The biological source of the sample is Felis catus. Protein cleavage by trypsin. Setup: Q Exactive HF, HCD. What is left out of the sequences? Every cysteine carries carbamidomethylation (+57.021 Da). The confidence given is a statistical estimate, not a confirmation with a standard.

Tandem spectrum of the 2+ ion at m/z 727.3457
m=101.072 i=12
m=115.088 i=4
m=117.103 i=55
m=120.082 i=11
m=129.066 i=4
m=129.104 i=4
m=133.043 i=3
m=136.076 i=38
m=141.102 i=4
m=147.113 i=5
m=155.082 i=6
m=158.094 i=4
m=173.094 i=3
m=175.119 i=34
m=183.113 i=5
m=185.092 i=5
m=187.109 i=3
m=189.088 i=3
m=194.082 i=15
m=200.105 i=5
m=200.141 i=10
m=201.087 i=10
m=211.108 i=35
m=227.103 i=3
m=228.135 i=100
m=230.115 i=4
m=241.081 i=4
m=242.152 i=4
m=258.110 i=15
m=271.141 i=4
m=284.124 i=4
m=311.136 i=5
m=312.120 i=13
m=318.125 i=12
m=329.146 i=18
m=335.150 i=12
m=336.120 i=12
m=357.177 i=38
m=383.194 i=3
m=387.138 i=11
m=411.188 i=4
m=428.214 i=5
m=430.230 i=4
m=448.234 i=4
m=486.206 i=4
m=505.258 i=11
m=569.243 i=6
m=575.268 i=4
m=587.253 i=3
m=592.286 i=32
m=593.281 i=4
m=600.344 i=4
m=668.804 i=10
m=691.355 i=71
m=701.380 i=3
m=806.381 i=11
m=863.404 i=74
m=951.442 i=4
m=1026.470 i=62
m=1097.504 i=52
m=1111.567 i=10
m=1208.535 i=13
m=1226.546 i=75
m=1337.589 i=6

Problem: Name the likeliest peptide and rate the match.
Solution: VQEAYGDVSGLCR
Posterior probability: 99%

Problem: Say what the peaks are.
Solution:
228.14,b2
1226.55,y11
863.40,y8
691.36,y6
1026.47,y9
1097.50,y10
357.18,b3
136.08,Imm-Y
211.11,b2-NH3
175.12,y1
592.29,y5
329.15,internal-QEA
258.11,internal-QE
1208.54,y11-H2O
336.12,internal-YGD
101.07,Imm-Q
335.15,y2
318.13,y2-NH3
505.26,y4
806.38,y7
201.09,internal-EA
668.80,y12-H2O++
200.14,a2
1337.59,y12-NH3
311.14,internal-QEA-H2O
428.21,b4
448.23,y3
230.12,internal-QE-CO
411.19,b4-NH3
158.09,y1-NH3
133.04,Imm-C(cam)
187.11,internal-VS